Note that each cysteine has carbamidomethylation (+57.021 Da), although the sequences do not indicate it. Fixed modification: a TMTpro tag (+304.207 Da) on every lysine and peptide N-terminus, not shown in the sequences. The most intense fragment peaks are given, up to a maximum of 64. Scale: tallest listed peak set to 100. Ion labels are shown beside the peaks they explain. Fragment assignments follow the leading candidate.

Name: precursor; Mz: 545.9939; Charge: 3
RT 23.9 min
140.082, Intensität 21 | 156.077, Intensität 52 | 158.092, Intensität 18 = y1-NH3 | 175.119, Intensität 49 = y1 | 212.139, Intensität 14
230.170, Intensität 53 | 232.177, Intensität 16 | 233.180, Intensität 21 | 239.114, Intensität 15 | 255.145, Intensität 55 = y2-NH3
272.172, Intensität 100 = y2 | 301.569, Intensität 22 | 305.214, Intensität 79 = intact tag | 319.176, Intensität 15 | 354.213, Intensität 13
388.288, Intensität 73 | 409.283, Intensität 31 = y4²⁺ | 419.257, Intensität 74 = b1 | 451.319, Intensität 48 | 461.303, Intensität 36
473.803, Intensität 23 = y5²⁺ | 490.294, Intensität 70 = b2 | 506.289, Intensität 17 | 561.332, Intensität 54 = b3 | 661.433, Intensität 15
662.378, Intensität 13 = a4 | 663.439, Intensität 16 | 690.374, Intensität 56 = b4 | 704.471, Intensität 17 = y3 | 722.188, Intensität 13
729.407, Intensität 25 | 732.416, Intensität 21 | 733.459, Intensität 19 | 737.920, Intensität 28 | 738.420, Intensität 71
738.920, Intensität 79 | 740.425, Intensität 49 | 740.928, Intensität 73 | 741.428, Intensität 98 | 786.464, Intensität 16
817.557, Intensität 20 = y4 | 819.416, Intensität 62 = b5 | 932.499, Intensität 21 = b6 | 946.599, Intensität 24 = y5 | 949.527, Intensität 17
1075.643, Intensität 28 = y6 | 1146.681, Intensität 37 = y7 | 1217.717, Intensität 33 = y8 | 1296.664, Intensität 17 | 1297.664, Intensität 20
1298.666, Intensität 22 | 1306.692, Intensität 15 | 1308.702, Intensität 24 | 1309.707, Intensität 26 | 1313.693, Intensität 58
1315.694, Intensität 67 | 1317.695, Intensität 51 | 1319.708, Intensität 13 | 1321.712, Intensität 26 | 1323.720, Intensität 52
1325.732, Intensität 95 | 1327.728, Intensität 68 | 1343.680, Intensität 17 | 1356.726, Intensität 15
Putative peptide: NAAEELKPR, confident
Mass error: -0.1 ppm | Explained intensity: 36% | Bonds covered: 8 of 8 | Species: Rattus norvegicus | Observed mass: 1634.960 Da

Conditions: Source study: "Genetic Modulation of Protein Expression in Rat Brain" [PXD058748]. The biological material was derived from Rattus norvegicus. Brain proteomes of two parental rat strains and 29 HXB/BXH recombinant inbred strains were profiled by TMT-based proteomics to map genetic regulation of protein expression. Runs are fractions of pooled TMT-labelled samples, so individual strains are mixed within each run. Sample conditions: material: whole brain. Proteins were cut into peptides with trypsin. The spectra come from Orbitrap Fusion, and fragmentation was by HCD.